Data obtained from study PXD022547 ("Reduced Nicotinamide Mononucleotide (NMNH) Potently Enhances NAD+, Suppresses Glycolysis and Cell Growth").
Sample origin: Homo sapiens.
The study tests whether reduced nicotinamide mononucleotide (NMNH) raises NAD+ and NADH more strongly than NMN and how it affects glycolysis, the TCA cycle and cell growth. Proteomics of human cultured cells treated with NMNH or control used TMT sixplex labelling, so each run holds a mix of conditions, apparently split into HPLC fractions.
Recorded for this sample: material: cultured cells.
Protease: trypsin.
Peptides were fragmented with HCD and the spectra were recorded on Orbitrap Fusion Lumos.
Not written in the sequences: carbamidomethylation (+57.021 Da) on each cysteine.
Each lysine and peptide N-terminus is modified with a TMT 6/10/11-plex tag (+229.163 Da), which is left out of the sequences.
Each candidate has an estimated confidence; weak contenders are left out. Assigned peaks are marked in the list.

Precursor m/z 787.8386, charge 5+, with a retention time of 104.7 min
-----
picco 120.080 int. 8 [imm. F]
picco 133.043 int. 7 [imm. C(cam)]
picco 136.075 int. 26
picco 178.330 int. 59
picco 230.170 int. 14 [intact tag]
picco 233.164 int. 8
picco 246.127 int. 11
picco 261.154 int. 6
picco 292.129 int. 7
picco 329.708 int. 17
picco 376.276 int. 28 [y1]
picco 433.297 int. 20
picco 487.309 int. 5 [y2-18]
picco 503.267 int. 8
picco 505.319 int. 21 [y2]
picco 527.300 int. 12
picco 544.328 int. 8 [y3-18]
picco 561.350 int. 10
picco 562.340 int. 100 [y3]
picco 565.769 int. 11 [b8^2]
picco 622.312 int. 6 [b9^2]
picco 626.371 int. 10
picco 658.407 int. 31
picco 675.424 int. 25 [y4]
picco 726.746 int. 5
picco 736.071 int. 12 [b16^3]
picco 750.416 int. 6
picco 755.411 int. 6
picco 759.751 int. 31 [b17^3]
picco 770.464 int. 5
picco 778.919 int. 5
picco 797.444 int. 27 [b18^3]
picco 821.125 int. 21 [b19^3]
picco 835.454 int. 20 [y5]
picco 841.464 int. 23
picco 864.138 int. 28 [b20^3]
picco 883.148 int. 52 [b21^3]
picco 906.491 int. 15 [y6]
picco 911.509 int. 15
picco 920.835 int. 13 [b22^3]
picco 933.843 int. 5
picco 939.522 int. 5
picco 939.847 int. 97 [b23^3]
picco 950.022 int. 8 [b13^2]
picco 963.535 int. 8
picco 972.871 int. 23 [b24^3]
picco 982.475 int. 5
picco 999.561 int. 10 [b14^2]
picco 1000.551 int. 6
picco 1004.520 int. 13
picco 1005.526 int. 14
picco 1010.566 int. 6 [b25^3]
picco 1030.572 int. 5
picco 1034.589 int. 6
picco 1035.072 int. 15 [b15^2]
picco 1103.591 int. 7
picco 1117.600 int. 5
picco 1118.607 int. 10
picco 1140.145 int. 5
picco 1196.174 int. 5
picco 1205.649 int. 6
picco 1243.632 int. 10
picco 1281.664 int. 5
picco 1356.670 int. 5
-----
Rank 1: HVFGESDELIGQKVAHALAEGLGVIACIGEK
Confidence in the match: secure, 99%
Modifications: only the fixed ones; Molecular formula: C167[13C]12H291N42[15N]3O51S; Monoisotopic mass: 3934.1595 Da; Matched intensity: 60%; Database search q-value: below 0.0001; Source protein: Triosephosphate isomerase (TPI1, P60174); Residues: 101-131; Protein's organism: Homo sapiens; Neutral mass: 3934.157 Da; Order taken from the database: H1-E8, I10-K13